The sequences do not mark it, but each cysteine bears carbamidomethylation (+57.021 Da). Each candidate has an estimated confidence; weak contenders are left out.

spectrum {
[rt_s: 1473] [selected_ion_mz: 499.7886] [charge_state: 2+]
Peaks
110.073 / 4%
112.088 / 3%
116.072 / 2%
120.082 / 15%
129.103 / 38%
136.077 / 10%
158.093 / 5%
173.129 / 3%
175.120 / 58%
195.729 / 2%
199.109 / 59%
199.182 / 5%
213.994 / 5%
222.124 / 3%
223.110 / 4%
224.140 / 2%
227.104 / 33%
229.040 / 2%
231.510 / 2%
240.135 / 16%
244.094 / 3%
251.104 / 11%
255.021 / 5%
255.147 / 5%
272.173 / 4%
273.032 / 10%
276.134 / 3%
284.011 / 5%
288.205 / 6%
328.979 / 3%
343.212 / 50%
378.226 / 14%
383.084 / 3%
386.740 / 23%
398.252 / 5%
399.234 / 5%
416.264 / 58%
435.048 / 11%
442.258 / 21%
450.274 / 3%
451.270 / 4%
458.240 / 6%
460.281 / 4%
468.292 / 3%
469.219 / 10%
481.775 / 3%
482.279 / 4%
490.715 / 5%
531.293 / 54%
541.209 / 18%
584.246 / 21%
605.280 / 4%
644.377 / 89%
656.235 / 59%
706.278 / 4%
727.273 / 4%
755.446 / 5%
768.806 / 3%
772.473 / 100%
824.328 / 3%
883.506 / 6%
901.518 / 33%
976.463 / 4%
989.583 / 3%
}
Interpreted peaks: 175.120 is y1 +R, 288.205 is y2 +I, 416.264 is y3 +Q, 531.293 is y4 +D, 644.377 is y5 +L, 772.473 is y6 +K, 386.740 is y6^2, 901.518 is y7 +E, 227.104 is b2 +PE, 158.093 is y1-NH3, 398.252 is y3-H2O, 399.234 is y3-NH3, 755.446 is y6-NH3, 378.226 is y6-NH3^2, 883.506 is y7-H2O, 442.258 is y7-H2O^2, 450.274 is b4-H2O, 199.109 is a2, 244.094 is int. DQ, 112.088 is R-NH3 immonium
Candidate: PEKLDQIR
Conf.: 0.99
Could also be: none
PTMs: none
Chemical formula: C43H75N13O14
Calculated mass: 997.5556 Da
Precursor error: +7.0 ppm
Share of listed intensity explained: 60%
Bonds covered: 7 of 7
Source protein: T-complex protein 1 subunit alpha (TCP1, P17987)
Protein positions: 257-264
Precursor neutral mass: 997.563 Da
Residues whose order the peaks leave open: none

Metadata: Organism(s): Homo sapiens. The fragmentation method was HCD.